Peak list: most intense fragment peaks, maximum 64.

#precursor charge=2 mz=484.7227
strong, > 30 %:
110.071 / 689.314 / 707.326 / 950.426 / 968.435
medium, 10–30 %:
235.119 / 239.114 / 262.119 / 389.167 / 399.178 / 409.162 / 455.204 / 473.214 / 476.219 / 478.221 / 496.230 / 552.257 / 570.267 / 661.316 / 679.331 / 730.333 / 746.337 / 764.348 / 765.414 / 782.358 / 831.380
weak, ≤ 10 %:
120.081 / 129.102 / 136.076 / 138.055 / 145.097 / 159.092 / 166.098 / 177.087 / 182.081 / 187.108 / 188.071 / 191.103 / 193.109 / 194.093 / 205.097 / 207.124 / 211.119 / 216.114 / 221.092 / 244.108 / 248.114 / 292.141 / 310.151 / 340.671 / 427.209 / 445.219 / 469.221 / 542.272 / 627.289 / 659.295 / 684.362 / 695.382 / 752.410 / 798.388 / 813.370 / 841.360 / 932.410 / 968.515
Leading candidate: HTAYPHGW, 0.99
Modified residues: none; Elemental formula: C46H57N13O11; Precursor mass error: +0.8 ppm; Bond coverage: 7 of 7; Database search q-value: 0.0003; Order not shown by the fragments: none
Annotated peaks: H immonium 110.071, Y immonium 136.076, W immonium 159.092, y1 205.097, int PH-CO 207.124, a2 211.119, int PH 235.119, b2 239.114, y2-H2O 244.108, y2 262.119, b3-H2O 292.141, b3 310.151, y3 399.178, a4 445.219, b4-H2O 455.204, int AYPH 469.221, b4 473.214, y4-H2O 478.221, y4 496.230, a5 542.272, b5-H2O 552.257, b5 570.267, y5 659.295, a6 679.331, b6-H2O 689.314, b6 707.326, y6 730.333, b7-H2O 746.337, b7 764.348, y7-H2O 813.370, y7 831.380, p 968.435

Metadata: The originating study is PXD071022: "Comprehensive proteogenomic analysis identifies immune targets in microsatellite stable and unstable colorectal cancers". The sample was prepared from Homo sapiens. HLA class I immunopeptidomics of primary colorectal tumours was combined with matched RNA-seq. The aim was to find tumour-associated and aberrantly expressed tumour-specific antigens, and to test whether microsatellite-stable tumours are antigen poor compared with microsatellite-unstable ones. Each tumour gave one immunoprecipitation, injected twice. The sample: material: primary tumor tissue (colon); clinical group: colorectal adenocarcinoma; extract: HLA class I peptides (W6/32 immunoprecipitation). These peptides were analyzed without prior protease digestion. Mass spectrometer: Orbitrap Ascend.